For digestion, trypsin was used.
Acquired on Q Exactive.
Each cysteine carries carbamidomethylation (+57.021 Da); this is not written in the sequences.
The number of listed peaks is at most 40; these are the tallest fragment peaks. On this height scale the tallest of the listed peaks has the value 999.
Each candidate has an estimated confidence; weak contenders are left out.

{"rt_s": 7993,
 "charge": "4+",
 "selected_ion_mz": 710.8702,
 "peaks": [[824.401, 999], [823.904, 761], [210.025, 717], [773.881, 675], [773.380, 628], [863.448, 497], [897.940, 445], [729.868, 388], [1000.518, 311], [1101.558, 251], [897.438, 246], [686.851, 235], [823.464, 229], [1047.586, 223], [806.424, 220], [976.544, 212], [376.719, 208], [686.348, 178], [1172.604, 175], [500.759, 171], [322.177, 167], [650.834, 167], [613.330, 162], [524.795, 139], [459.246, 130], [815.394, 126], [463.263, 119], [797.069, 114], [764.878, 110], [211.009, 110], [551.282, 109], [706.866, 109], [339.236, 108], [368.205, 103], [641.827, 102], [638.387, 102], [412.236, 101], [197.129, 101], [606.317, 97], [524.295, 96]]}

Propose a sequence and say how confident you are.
{"(-17.03)-QLPLKLGENAFTSSAQATHGSLFHFR": "99%"}

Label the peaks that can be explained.
459.246 y3, 606.317 y4, 806.424 y6, 863.448 y7, 1000.518 y8, 500.759 y8^2+, 1101.558 y9, 551.282 y9^2+, 1172.604 y10, 650.834 y11^2+, 686.348 y12^2+, 729.868 y13^2+, 773.380 y14^2+, 823.904 y15^2+, 897.438 y16^2+, 322.177 b3, 976.544 b9, 1047.586 b10, 524.295 b10^2+, 641.827 y11-H2O^2+, 764.878 y14-NH3^2+, 815.394 y15-NH3^2+, 197.129 a2, 339.236 int. PLK, 638.387 int. PLKLGE, 686.851 y12^2+ isotope, 773.881 y14^2+ isotope, 824.401 y15^2+ isotope, 897.940 y16^2+ isotope

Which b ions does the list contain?
b3, b9 and b10.